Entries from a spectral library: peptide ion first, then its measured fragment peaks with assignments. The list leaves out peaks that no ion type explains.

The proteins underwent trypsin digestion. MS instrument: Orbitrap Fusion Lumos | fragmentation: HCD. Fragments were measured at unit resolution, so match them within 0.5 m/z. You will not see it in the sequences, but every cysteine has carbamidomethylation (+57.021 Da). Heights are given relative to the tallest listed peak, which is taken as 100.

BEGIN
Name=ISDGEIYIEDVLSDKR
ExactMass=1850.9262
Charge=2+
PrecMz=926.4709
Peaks
* 175.04 10 <y1>
* 303.23 34 <y2>
* 474.30 12 <a5>
* 484.27 12 <b5-H2O>
* 502.28 25 <b5>
* 505.32 11 <y4>
* 587.33 6 <a6>
* 597.36 5 <b6-H2O>
* 615.30 10 <b6>
* 618.43 10 <y5>
* 676.03 5 <y11^2>
* 717.49 21 <y6>
* 760.40 5 <b7-H2O>
* 769.12 10 <y13^2>
* 778.39 7 <b7>
* 826.50 6 <y14^2>
* 832.49 23 <y7>
* 833.52 5 <y7 M+1>
* 917.71 5 <p-H2O^2>
* 961.58 54 <y8>
* 962.55 17 <y8 M+1>
* 1074.62 54 <y9>
* 1075.64 23 <y9 M+1>
* 1220.69 5 <y10-NH3>
* 1237.73 100 <y10>
* 1238.71 48 <y10 M+1>
* 1350.78 32 <y11>
* 1351.75 15 <y11 M+1>
* 1479.91 6 <y12>
* 1536.91 6 <y13>
* 1738.90 5 <y15>
END
Est. probability: 99%